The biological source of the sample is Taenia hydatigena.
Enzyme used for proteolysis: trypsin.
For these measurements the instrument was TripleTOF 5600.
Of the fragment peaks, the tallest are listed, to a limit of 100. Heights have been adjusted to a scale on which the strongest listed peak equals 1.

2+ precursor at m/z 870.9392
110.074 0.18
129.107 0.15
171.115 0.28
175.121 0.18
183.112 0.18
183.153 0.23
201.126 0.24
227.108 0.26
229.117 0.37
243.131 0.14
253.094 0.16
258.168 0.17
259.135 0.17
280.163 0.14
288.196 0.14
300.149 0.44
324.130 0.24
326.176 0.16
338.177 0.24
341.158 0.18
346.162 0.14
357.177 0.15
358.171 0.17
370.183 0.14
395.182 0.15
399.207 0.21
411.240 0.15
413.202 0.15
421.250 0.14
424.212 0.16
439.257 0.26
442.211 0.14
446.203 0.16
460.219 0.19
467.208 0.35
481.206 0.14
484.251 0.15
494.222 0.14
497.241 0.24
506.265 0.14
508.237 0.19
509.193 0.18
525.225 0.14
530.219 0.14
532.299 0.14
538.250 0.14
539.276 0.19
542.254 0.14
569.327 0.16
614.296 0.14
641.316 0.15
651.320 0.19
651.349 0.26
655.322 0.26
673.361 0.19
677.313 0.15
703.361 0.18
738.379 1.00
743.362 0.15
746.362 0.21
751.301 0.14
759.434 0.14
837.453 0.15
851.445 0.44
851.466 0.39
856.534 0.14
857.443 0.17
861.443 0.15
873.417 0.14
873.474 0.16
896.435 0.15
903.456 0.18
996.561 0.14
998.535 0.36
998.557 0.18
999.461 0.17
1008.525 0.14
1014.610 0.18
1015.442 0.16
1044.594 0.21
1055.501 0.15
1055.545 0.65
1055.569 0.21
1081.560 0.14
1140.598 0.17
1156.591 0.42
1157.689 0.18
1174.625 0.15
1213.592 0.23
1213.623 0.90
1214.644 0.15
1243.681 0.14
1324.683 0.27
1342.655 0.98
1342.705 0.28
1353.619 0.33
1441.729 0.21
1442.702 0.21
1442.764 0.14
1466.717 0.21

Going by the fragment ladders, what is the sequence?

Taking the precursor at m/z 870.9392 with its charge of 2+, we get a neutral mass of 1739.864 Da.

y series (read from the C-terminus; start 19.018, water plus a proton):
y1 175.121: +156.103 = R
y2 338.177: +163.056 = Y
y? 651.349: +313.172 = a gap of unknown composition
y? 738.379: +87.030 = S
y? 851.466: +113.087 = L/I
y? 998.535: +147.069 = F
y? 1055.545: +57.010 = G
y? 1156.591: +101.046 = T
y? 1213.623: +57.032 = G
y? 1342.655: +129.032 = E
y? 1441.729: +99.074 = V
Subtract the last y ion from the whole peptide (MH+): 299.14 = a gap of unknown composition

b ions: N-terminus first, starting mass one proton (1.007):
b2 171.115: +170.108 = possibly A + V, or G + L/I
b? 743.362: +572.247 = a gap of unknown composition

The complement of y 1441.729 lies 129.03 from b 171.115: E

Together the steps give [170.108 Da]EVEGTGFLS[313.172 Da]YR, with each open stretch written as its mass. L is written for L/I.

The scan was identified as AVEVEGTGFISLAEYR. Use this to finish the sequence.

170.108: AV, 170.106 by calculation
313.172: LAE, 313.164 by calculation
Whole peptide: calculated 1739.873 Da, measured 1739.864.

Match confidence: almost certain
Annotated peaks: b2 at 171.115 | y1 at 175.121 | y2 at 338.177 | y5 at 651.349 | y6 at 738.379 | b8 at 743.362 | y7 at 851.466 | y8 at 998.535 | y9 at 1055.545 | y10 at 1156.591 | y11 at 1213.623 | y12 at 1342.655 | y13 at 1441.729